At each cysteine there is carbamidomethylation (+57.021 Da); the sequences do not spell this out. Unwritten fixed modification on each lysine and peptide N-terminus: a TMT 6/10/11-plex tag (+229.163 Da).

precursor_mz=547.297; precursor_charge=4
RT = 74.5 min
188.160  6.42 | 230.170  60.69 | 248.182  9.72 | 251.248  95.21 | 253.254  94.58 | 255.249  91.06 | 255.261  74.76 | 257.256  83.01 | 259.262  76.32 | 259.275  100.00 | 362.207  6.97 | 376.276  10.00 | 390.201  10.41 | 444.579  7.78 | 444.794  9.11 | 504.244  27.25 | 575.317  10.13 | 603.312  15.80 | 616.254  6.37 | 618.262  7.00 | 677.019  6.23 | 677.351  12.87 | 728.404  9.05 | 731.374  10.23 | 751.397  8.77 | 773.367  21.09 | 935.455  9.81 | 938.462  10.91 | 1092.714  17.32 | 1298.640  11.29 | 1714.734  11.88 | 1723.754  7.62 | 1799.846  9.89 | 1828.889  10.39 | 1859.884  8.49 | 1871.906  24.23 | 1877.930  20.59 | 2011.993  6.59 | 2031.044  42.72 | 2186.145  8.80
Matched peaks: y(1) (376.276); y(4) (751.397); y(8)²⁺ (728.404); b(1) (390.201); b(2) (504.244); b(3) (603.312); b(4) (731.374); a(1) (362.207); a(3) (575.317); intact tag (230.170)
Interpretation: CNVQPIKDQCSK + a sodium ion in place of a proton (+21.982 Da) (site open) [low, 40%]; something else [low, 60%]
Observed mass: 2185.159 Da

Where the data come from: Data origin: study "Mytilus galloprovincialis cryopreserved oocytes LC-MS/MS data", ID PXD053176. Organism(s): Mytilus galloprovincialis. Experimental condition: material: oocytes; multiplexed conditions: seawater control, DMSO 1.5 M, ethylene glycol 1.5 M, each cryoprotectant with flash freezing or monitored slow freezing; fraction: 6. The proteins underwent trypsin digestion. Acquisition was done on LTQ Orbitrap Elite.